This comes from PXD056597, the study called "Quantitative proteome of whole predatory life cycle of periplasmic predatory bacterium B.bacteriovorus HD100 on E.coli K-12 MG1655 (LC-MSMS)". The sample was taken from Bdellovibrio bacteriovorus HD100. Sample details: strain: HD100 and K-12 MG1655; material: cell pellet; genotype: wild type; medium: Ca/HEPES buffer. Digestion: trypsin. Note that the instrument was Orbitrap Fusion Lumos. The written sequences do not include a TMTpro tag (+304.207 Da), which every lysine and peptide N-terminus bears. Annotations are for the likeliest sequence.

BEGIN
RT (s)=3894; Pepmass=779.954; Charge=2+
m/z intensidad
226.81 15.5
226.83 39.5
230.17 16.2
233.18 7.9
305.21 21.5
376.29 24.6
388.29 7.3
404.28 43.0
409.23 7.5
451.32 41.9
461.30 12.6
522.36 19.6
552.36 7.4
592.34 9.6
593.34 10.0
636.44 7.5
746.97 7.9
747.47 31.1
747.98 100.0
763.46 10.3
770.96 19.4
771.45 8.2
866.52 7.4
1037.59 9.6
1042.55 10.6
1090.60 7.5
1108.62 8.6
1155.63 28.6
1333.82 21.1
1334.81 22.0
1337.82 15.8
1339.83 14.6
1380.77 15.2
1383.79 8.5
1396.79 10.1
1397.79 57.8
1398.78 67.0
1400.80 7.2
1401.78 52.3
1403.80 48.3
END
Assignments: 409.23: y3 +PHR, 1042.55: y9, 1155.63: y10 +I, 404.28: b1 +V, 1037.59: b7, 376.29: a1, 770.96: parent-H2O(2+), 771.45: parent-NH3(2+), 305.21: whole tag
Shortlist: {"VINTFTGLPHR": "90%"}
Molecular formula: C65[13C]7H116N18[15N]2O18; Theoretical neutral mass: 1557.8952 Da; Explained intensity: 20%; Backbone bonds with an ion: 4 of 10; Residues the ladder does not order: N3-G7, P9-R11